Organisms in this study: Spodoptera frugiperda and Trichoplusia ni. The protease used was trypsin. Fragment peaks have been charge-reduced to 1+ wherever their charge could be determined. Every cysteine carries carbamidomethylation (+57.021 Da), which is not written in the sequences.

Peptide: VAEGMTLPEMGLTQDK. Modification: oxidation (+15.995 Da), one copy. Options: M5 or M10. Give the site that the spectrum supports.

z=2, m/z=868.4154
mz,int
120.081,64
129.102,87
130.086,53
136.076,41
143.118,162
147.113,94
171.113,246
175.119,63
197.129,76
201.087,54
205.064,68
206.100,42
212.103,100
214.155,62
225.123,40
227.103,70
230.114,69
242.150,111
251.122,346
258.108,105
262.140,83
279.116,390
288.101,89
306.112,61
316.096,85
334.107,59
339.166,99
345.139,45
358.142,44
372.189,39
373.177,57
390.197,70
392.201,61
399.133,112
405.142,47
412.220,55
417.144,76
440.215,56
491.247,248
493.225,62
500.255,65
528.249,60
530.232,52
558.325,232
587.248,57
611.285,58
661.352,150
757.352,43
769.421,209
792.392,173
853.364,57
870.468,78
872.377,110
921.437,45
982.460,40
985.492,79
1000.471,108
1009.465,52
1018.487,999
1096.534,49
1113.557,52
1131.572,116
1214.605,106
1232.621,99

It is on M5, making the peptide VAEGM[+15.9949]TLPEMGLTQDK. Compatible with y7 at 792.392, y9 at 1018.487 and y10 at 1131.572: M5. Not compatible: M10.

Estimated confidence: confident
Explained peaks:
m/z 129.10: y1-H2O
m/z 130.09: y1-NH3
m/z 143.12: a2
m/z 147.11: y1
m/z 171.11: b2
m/z 201.09: internal AE
m/z 205.06: internal GM[+15.9949]
m/z 212.10: internal TQ-H2O
m/z 227.10: internal PE
m/z 230.11: internal TQ
m/z 258.11: internal AEG
m/z 262.14: y2
m/z 288.10: internal GM[+15.9949]T-H2O
m/z 306.11: internal GM[+15.9949]T
m/z 316.10: internal EGM[+15.9949]-H2O
m/z 334.11: internal EGM[+15.9949]
m/z 339.17: b4-H2O
m/z 345.14: internal TQD
m/z 358.14: internal PEM
m/z 372.19: y3-H2O
m/z 390.20: y3
m/z 405.14: internal AEGM[+15.9949]
m/z 440.22: b5-CH4SO
m/z 491.25: y4
m/z 528.25: internal PEMGL
m/z 587.25: b6-H2O
m/z 661.35: y6
m/z 792.39: y7
m/z 921.44: y8
m/z 1000.47: y9-H2O
m/z 1018.49: y9
m/z 1113.56: y10-H2O
m/z 1131.57: y10
m/z 1214.61: y11-H2O
m/z 1232.62: y11